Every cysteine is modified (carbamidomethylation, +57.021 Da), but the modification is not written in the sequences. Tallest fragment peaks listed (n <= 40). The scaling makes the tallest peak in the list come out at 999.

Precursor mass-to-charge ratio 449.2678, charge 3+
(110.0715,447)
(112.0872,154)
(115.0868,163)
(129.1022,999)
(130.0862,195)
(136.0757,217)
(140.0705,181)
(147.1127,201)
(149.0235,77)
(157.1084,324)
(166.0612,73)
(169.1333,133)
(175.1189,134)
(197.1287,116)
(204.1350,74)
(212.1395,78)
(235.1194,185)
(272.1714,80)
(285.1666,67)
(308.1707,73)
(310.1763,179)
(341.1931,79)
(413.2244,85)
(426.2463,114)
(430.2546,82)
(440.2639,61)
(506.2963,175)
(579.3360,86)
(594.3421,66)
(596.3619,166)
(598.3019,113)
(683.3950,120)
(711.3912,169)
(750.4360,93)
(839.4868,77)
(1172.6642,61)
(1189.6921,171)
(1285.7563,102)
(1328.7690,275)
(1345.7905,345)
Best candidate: RPTAPARPARPR
Probability correct: 0.90
Could also be: none close
PTMs: none | Molecular formula: C57H100N24O14 | Matched intensity: 26% | Bonds covered: 5 of 11 | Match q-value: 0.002 | Observed mass: 1344.782 Da | Order taken from the database: P2-A4, P5-R7, P8-R10
Annotated peaks:
| m/z | ion |
|---|---|
| 175.1189 | y1 |
| 272.1714 | y2 |
| 596.3619 | y5 |
| 1189.6921 | y11 |
| 426.2463 | b4 |
| 750.4360 | b7 |
| 157.1084 | y1-H2O |
| 579.3360 | y5-NH3 |
| 1172.6642 | y11-NH3 |
| 1345.7905 | p |
| 112.0872 | imm. R-NH3 |

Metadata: The sample was taken from Synechococcus elongatus PCC 7942 = FACHB-805. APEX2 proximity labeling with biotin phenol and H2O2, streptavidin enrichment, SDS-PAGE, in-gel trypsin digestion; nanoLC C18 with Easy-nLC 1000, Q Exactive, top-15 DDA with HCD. Sample details: strain: PCC 7942; material: cells; genotype: sucrose export strain (CscB-SPS); extract: streptavidin-enriched biotinylated proteins; comparison: NblS-APEX2 bait versus parent strain without fusion. The digest was prepared with trypsin. Instrument for these spectra: Q Exactive. Where isotope peaks gave a fragment's charge, it was converted to its singly charged m/z.